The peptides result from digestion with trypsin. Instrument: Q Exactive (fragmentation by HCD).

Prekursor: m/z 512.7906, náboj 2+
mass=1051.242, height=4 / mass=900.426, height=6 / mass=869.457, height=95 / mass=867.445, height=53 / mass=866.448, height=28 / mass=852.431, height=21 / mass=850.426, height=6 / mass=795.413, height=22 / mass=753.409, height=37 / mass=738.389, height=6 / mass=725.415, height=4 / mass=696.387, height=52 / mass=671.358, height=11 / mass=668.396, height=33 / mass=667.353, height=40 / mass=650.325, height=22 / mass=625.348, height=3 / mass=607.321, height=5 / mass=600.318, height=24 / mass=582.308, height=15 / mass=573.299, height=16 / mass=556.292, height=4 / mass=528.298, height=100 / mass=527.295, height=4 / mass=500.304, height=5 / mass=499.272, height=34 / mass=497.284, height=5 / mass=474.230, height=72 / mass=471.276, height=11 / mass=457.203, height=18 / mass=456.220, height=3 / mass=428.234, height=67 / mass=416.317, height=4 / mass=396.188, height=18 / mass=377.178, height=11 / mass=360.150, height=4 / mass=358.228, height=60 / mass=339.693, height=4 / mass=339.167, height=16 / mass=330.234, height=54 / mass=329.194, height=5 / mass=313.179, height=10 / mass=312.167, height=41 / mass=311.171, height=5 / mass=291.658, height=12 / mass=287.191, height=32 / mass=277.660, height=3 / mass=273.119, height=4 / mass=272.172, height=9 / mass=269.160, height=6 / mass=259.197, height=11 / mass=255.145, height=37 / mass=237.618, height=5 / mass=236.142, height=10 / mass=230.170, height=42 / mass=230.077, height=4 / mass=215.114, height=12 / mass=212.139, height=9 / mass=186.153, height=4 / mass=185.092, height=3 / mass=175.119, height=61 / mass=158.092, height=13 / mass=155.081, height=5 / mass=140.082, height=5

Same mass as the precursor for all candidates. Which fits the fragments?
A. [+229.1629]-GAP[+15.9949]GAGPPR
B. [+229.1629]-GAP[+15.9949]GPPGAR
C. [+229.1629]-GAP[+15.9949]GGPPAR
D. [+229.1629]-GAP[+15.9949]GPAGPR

The answer is [+229.1629]-GAP[+15.9949]GPAGPR, option D. Matched b and y ion counts: 11 for A, 10 for B, 9 for C and 13 for D.

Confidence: probable, 90%
Annotation: internal GP at 155.081; y1-NH3 at 158.092; y1 at 175.119; internal AP[+15.9949] at 185.092; tag ion at 230.170; y2-NH3 at 255.145; a1 at 259.197; y2 at 272.172; b1 at 287.191; y3-NH3 at 312.167; y3 at 329.194; a2 at 330.234; internal AP[+15.9949]GP at 339.167; b2 at 358.228; internal P[+15.9949]GPAG at 396.188; b3 at 471.276; y5 at 497.284; a4 at 500.304; b4 at 528.298; b5 at 625.348; y7-NH3 at 650.325; y7 at 667.353; a6 at 668.396; b6 at 696.387; a7 at 725.415; y8 at 738.389; b7 at 753.409